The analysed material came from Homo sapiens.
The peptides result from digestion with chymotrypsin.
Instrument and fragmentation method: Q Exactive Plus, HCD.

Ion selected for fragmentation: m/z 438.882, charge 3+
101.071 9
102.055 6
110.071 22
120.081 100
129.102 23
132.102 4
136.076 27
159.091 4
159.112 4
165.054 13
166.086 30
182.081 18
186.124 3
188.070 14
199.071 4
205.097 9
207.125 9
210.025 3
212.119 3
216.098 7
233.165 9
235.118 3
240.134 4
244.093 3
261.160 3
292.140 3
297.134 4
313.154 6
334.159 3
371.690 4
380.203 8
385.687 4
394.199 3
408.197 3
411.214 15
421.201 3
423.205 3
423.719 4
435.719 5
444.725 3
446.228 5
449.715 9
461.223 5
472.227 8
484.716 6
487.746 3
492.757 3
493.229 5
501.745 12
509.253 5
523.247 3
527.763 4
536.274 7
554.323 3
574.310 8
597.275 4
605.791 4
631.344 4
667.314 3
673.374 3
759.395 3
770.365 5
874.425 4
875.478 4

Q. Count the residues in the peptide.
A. Residues: 10.

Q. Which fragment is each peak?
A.
immonium Q 101.071
immonium E 102.055
immonium H 110.071
immonium F 120.081
y_1 166.086
a_2 216.098
b_2 244.093
y_2 313.154
y_3-H2O 423.205
y_7^2+ 492.757
b_8-NH3^2+ 493.229
b_8^2+ 501.745
y_8-NH3^2+ 527.763
y_8^2+ 536.274
b_7 874.425

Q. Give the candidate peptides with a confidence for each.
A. NESHRLHQFF
Reliability: 0.99
Could also be: nothing close

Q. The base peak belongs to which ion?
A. m/z: 120.081 | Ion: immonium F | Description: the immonium ion of phenylalanine